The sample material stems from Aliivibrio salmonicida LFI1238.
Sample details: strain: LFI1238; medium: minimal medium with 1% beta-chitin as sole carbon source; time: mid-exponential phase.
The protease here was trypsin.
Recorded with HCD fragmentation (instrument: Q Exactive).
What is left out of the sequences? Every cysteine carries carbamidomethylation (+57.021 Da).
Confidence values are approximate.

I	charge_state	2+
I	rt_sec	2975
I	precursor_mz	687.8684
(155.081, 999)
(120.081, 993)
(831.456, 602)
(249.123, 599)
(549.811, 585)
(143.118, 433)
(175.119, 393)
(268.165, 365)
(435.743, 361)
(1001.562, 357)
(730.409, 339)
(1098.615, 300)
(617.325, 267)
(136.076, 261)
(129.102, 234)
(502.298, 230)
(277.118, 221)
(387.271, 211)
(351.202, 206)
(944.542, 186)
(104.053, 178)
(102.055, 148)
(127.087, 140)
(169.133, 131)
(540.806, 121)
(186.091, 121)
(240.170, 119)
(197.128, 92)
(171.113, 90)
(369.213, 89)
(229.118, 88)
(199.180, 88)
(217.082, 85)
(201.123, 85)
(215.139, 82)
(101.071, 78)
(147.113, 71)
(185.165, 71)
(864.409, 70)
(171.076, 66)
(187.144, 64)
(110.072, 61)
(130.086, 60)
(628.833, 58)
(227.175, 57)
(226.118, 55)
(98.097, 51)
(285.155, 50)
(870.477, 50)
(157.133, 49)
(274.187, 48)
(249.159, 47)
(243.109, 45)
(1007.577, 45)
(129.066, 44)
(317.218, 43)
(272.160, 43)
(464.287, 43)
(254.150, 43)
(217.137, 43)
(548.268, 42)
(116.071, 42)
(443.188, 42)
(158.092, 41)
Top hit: FEPGLTLDDLVR (99%)
Modified residues: none; Calculated mass: 1373.7191 Da; Precursor error: +2.3 ppm; Explained intensity: 73%; Protein match: Flagellar P-ring protein (flgI, B6EJG1); Protein's organism: Aliivibrio salmonicida; Observed mass: 1373.722 Da
Marked peaks: 155.081: internal-PG | 120.081: imm. F | 831.456: y7 | 249.123: a2 | 549.811: y10++ | 143.118: internal-GL-CO | 175.119: y1 | 268.165: internal-PGL | 1001.562: y9 | 730.409: y6 | 1098.615: y10 | 617.325: y5 | 502.298: y4 | 277.118: b2 | 387.271: y3 | 944.542: y8 | 102.055: imm. E | 127.087: internal-PG-CO | 540.806: y10-H2O++ | 197.128: internal-LT-H2O | 171.113: internal-GL | 369.213: internal-PGLT | 229.118: internal-LD | 201.123: internal-LD-CO | 215.139: internal-LT | 187.144: internal-LT-CO | 274.187: y2 | 272.160: internal-GLT | 254.150: internal-GLT-H2O | 158.092: y1-NH3